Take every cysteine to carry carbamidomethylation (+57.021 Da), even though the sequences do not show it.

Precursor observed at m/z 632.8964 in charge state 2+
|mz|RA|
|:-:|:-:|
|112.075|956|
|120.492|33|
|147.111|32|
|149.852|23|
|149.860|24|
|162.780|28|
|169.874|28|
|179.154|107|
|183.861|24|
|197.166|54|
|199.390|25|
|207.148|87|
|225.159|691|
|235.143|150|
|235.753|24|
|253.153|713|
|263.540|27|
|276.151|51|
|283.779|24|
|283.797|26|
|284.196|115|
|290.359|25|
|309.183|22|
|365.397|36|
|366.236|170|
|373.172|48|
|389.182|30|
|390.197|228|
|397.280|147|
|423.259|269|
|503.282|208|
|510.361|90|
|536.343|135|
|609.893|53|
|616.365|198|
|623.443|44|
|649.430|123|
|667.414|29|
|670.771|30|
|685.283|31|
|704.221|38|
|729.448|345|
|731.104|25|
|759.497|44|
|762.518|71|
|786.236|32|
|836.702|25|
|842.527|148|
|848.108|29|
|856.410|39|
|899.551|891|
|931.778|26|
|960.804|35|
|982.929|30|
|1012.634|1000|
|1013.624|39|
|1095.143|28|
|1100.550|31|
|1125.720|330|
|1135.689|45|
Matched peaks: 147.11 y1 +K, 276.15 y2 +E, 390.20 y3 +N, 503.28 y4 +L, 616.37 y5 +L, 729.45 y6 +I, 842.53 y7 +L, 899.55 y8 +G, 1012.63 y9 +L, 1125.72 y10 +L, 253.15 b2 +[Acetyl]-PL, 366.24 b3 +L, 423.26 b4 +G, 536.34 b5 +L, 649.43 b6 +I, 762.52 b7 +L, 373.17 y3-NH3, 235.14 b2-H2O, 112.08 a1, 225.16 a2, 284.20 internal LLG, 397.28 internal LLGL
Interpretation: [Acetyl]-PLLGLILLNEK [confident, 99%]
PTMs: acetylation on the N-terminus
Molecular formula: C60H105N13O16
Backbone bonds with an ion: 10 of 10
Order not shown by the fragments: none

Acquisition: The sample analysed here came from Homo sapiens. Protease: trypsin. The spectra were recorded with HCD fragmentation.